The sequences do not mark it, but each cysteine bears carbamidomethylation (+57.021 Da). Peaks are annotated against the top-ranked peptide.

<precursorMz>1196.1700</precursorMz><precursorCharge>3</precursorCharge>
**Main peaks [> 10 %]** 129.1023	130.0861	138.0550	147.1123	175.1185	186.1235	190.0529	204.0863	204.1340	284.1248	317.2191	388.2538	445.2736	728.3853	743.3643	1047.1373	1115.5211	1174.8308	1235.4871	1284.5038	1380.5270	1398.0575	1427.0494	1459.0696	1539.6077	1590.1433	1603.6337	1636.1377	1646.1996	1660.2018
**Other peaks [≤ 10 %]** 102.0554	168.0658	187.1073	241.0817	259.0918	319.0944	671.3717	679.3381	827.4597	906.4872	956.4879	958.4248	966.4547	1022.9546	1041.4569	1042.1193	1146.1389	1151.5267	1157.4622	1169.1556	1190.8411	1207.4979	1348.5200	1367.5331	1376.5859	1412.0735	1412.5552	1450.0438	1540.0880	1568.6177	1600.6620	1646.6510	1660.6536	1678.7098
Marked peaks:
y1 +K: 147.1123
y2 +G: 204.1340
y3 +L: 317.2191
y4 +A: 388.2538
y5 +G: 445.2736
y7 +PE: 671.3717
y8 +G: 728.3853
y9 +V: 827.4597
y14^2: 743.3643
y18^2: 958.4248
y19^2 +E: 1022.9546
b1 +(ac)-M(ox): 190.0529
b2 +E: 319.0944
b22^2: 1380.5270
y1-H2O: 129.1023
y1-NH3: 130.0861
y2-H2O: 186.1235
y2-NH3: 187.1073
y22-H2O^2: 1207.4979
b24-NH3^2: 1450.0438
internal GPE: 284.1248
imm(E): 102.0554
Putative peptide: (ac)-M(ox)EEPPVREEEEEEGEEDEERDEVGPEGALGK
How sure: 0.90
Modifications: acetylation on the N-terminus and oxidation on M1; Chemical formula: C145H224N38O66S; Precursor mass error: -5.0 ppm; Intensity explained: 48%; Protein: RILP-like protein 2 (RILPL2, Q969X0); Location: 1-31; Species: Homo sapiens; Measured neutral mass: 3585.488 Da

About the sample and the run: The sample derives from Homo sapiens. Sample details: material: peripheral blood mononuclear cells; treatment: untreated control; extract: cytoplasmic proteins; method: LC-MS/MS, Q Exactive. Digestion protease: trypsin. Fragmentation: HCD.